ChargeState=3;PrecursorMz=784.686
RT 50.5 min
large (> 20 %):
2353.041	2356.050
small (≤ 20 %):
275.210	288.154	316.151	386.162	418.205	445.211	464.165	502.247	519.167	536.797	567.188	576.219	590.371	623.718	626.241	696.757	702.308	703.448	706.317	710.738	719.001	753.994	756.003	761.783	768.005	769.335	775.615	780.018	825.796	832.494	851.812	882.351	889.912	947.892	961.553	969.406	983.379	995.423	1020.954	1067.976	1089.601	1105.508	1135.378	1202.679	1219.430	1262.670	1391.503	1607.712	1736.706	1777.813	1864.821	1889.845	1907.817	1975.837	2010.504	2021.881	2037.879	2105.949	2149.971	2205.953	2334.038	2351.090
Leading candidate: SDLEMQYETLQEELMALKK with an iron(III) ion in place of three protons (+52.911 Da) (unlocalised)
ID confidence: 90%
Protein match: Keratin, type I cytoskeletal 9 (KRT9, P35527); Protein positions: 272-290
Fragment ions: 275.210 is y(2) | 288.154 is a(3) | 316.151 is b(3) | 445.211 is internal ELMA | 536.797 is y(9)-NH3^2+ | 590.371 is y(5) | 703.448 is y(6) | 832.494 is y(7) | 961.553 is y(8) | 1089.601 is y(9) | 1202.679 is y(10) | 1391.503 is b(11) | 1889.845 is y(15)-H2O | 1907.817 is y(15) | 2149.971 is y(17) | 2205.953 is b(18)

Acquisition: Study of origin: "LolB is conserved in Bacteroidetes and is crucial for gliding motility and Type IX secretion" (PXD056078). Sampled organism(s): Flavobacterium johnsoniae. Proteins were digested with trypsin. The mass spectrometer used for acquisition was timsTOF Pro.